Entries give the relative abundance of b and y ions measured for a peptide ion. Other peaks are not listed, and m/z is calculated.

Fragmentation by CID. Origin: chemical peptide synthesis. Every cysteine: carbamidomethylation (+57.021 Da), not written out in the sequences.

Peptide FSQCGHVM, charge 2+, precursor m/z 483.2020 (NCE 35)
150.058 9 y1
235.108 44 b2
249.127 13 y2
302.123 1 y5^2
359.142 8 b6^2
363.166 9 b3
366.152 80 y6^2
386.186 17 y3
408.677 49 b7^2
409.668 24 y7^2
443.207 51 y4
523.197 23 b4
580.218 3 b5
603.238 100 y5
717.277 27 b6
731.296 93 y6
816.346 33 b7
818.328 47 y7

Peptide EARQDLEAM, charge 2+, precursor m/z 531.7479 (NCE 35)
150.058 2 y1
201.087 3 b2
221.095 33 y2
243.127 1 b4^2
350.138 7 y3
357.182 4 b6^2
357.188 4 b3
421.704 15 b7^2
431.708 3 y7^2
457.222 100 b8^2
463.222 2 y4
467.227 3 y8^2
485.247 5 b4
578.249 1 y5
600.274 4 b5
706.308 2 y6
713.358 22 b6
842.400 61 b7
862.409 2 y7
913.437 40 b8
933.446 1 y8

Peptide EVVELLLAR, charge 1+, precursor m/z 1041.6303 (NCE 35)
328.187 3 b3
359.240 4 y3
457.229 10 b4
472.324 6 y4
570.313 26 b5
585.408 100 y5
683.397 32 b6
714.451 5 y6
796.482 12 b7
813.519 5 y7
867.519 7 b8
912.588 59 y8

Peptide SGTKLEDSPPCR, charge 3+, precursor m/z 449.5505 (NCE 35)
145.061 2 b2
168.078 1 y2^2
175.119 2 y1
187.605 1 b4^2
216.605 2 y3^2
244.147 1 b5^2
246.108 1 b3
265.131 100 y4^2
308.647 14 y5^2
308.669 14 b6^2
335.150 2 y2
366.161 6 y6^2
366.182 6 b7^2
374.203 1 b4
409.698 22 b8^2
430.682 17 y7^2
432.202 78 y3
458.225 5 b9^2
487.224 2 y8^2
487.287 2 b5
506.751 1 b10^2
529.255 44 y4
551.271 3 y9^2
586.766 2 b11^2
601.795 13 y10^2
616.287 9 y5
616.330 9 b6
630.306 2 y11^2
731.314 8 y6
731.357 8 b7
818.389 29 b8
860.357 1 y7
915.442 1 b9
973.441 1 y8

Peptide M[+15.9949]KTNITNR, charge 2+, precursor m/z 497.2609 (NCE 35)
175.119 42 y1
246.118 1 b4^2
252.150 4 y4^2
276.138 23 b2
289.162 5 y2
309.172 6 y5^2
353.184 1 b6^2
377.185 13 b3
390.210 23 y3
410.205 7 b7^2
423.743 12 y7^2
491.228 100 b4
503.294 8 y4
604.312 12 b5
617.337 32 y5
705.360 11 b6
718.384 65 y6
819.403 29 b7
846.479 7 y7

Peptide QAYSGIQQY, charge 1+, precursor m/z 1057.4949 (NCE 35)
310.140 2 y2
363.166 2 b3
438.198 25 y3
450.198 1 b4
507.220 3 b5
551.282 4 y4
608.304 11 y5
620.304 29 b6
695.336 54 y6
748.362 39 b7
858.399 100 y7
876.421 64 b8
929.436 3 y8

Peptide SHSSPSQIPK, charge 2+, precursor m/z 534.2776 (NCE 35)
225.098 50 b2
244.166 23 y2
312.130 11 b3
335.200 1 y6^2
356.156 1 b7^2
357.250 3 y3
399.162 6 b4
412.698 2 b8^2
422.232 1 y8^2
461.225 1 b9^2
485.308 3 y4
490.762 11 y9^2
496.215 6 b5
572.340 2 y5
583.247 1 b6
669.393 23 y6
711.306 4 b7
756.425 42 y7
824.390 31 b8
843.457 100 y8
921.442 1 b9
980.516 1 y9

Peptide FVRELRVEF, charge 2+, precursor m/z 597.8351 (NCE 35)
247.144 1 b2
295.129 1 y2
332.195 1 y5^2
394.197 1 y3
401.240 22 b6^2
403.245 5 b3
450.774 9 b7^2
474.767 4 y7^2
515.296 41 b8^2
524.301 100 y8^2
532.288 13 b4
550.298 4 y4
645.372 4 b5
663.382 16 y5
792.425 10 y6
801.473 1 b6
900.541 1 b7
948.526 1 y7
1029.584 1 b8
1047.595 1 y8

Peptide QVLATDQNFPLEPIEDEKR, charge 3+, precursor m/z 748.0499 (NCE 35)
216.632 1 y3^2
228.134 2 b2
274.145 1 y4^2
303.214 8 y2
338.667 1 y5^2
341.218 6 b3
395.209 11 y6^2
412.255 2 b4
432.257 4 y3
443.735 42 y7^2
508.256 7 y8^2
513.303 2 b5
547.283 4 y4
564.798 1 y9^2
613.325 78 y10^2
628.330 8 b6
676.326 7 y5
686.859 20 y11^2
756.389 1 b7
789.410 3 y6
807.910 32 y13^2
865.423 50 y14^2
870.432 2 b8
886.463 47 y7
915.947 97 y15^2
951.466 46 y16^2
1008.008 100 y17^2
1015.505 8 y8
1017.500 4 b9
1034.515 1 b18^2
1057.542 1 y18^2
1114.553 1 b10
1128.589 3 y9
1225.642 15 y10
1227.637 4 b11
1356.679 2 b12
1372.711 1 y11
1566.816 1 b14

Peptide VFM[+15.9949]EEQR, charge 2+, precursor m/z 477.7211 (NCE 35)
175.119 5 y1
247.144 23 b2
281.135 1 y4^2
303.178 14 y2
354.653 22 y5^2
394.180 6 b3
428.187 52 y6^2
432.220 20 y3
523.222 6 b4
561.263 32 y4
652.265 9 b5
708.298 100 y5
780.323 5 b6
855.367 8 y6

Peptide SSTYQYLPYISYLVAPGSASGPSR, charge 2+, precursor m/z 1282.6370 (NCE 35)
359.204 1 y3
416.225 1 y4
503.257 2 y5
567.241 1 b5
574.294 1 y6
631.330 1 y13^2
661.326 1 y7
718.348 2 y8
730.304 3 b6
731.388 1 y15^2
815.401 100 y9
843.388 11 b7
861.446 1 y17^2
886.438 82 y10
917.989 1 y18^2
940.441 1 b8
985.506 19 y11
999.520 1 y19^2
1098.590 16 y12
1103.504 4 b9
1195.605 1 y22^2
1216.589 16 b10
1261.654 8 y13
1303.620 3 b11
1348.686 34 y14
1461.770 6 y15
1466.684 4 b12
1579.768 8 b13
1624.833 2 y16
1678.836 29 b14
1721.886 80 y17
1749.873 31 b15
1834.970 8 y18
1846.926 1 b16
1990.980 1 b18
1998.033 3 y19